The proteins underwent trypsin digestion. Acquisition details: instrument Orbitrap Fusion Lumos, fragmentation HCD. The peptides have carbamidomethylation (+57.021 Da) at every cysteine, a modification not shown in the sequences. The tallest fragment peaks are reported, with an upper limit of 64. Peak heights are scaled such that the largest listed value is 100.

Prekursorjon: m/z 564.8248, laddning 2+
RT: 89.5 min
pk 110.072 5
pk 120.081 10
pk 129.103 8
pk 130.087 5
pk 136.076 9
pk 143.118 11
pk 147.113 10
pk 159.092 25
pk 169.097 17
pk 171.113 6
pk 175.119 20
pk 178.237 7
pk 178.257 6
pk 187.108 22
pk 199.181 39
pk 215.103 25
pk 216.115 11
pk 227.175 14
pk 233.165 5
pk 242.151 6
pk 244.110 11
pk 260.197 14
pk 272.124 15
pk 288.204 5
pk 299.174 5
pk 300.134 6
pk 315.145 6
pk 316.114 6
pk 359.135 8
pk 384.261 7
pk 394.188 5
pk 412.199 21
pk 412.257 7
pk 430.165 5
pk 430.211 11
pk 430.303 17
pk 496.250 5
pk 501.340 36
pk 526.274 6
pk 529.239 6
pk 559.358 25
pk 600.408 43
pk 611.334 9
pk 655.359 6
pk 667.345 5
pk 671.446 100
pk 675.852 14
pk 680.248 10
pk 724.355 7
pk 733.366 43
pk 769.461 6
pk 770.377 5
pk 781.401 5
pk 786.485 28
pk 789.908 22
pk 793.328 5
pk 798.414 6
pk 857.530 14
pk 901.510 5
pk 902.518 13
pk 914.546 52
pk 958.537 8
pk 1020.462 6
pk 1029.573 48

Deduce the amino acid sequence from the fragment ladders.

Precursor m/z 564.8248, charge 2+, neutral mass 1127.635 Da.

y ladder as read from the C-terminus, with water plus a proton (19.018) as the base:
y1 147.113: +128.095 = K
y2 260.197: +113.084 = L/I
y4 430.303: +170.106 = a gap that may be A + V, or G + L/I (this step gives no order)
y5 501.340: +71.037 = A
y6 600.408: +99.068 = V
y7 671.446: +71.038 = A
y8 857.530: +186.084 = W
y9 914.546: +57.016 = G
y10 1029.573: +115.027 = D
MH+ - last y ion: 99.07 = V

From the N-terminus, the b series, with one proton (1.007) as its origin:
b2 215.103: +214.096 = a gap that may be D + V (this step gives no order)
b3 272.124: +57.021 = G
b5 529.239: +257.115 = a gap that may be A + W, or E + Q (this step gives no order)

What the steps support is VDGWAVA<gap 170.106>LK; they leave the rest open. Any L could be I.

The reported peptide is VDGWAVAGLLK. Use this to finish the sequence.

Gap 170.106 -> GL (170.106)
Its calculated mass is 1127.634 Da, and the precursor gives 1127.635.

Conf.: 99%
Ions assigned: y7 = 671.45 | y9 = 914.55 | y10 = 1029.57 | y6 = 600.41 | internal-LL-CO = 199.18 | y5 = 501.34 | imm. W = 159.09 | b2 = 215.10 | a2 = 187.11 | y4 = 430.30 | b3 = 272.12 | y8 = 857.53 | internal-LL = 227.18 | y2 = 260.20 | internal-GW = 244.11 | internal-AV-CO = 143.12 | internal-GW-CO = 216.12 | y1 = 147.11 | y1-H2O = 129.10 | internal-DGW = 359.14 | internal-AVA = 242.15 | b5 = 529.24 | internal-GWA = 315.15 | internal-AV = 171.11 | y1-NH3 = 130.09 | internal-AVAG = 299.17